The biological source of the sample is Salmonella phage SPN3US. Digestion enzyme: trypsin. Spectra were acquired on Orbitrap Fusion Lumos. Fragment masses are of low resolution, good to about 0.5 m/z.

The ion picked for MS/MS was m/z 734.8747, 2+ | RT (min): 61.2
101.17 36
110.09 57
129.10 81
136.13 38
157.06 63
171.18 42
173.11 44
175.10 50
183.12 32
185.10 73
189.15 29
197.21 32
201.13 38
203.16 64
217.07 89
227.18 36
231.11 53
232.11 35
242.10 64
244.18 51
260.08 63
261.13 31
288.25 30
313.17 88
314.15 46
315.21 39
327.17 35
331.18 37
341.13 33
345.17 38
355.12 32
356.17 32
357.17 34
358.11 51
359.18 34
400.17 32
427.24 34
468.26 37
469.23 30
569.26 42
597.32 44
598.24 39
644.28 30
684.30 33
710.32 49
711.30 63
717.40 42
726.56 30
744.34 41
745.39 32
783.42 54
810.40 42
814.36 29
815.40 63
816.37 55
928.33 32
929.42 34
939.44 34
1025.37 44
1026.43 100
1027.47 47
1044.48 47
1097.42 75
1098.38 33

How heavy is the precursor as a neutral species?
The m/z less the proton mass (1.00728), all multiplied by 2, is 1467.735 Da.

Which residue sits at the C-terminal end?
Residue: arginine (R).

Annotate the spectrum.
y1 +R 175.10; y3 +VG 331.18; y4 +H 468.26; y5 +E 597.32; y6 +I 710.32; b2 +GD 173.11; b3 +S 260.08; y1-H2O 157.06; y3-H2O 313.17; b3-H2O 242.10; b4-H2O 355.12; immonium H 110.09

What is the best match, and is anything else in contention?
GDSLASEVIEHVGR
Conf.: confident
Competing matches: none

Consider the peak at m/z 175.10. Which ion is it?
That's y1 at m/z 175.10, in other words the last residue (R), charge 1+.

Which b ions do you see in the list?
b2 and b3.

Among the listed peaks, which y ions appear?
y1, y3, y4, y5 and y6.

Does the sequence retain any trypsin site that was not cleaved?
Count: 0.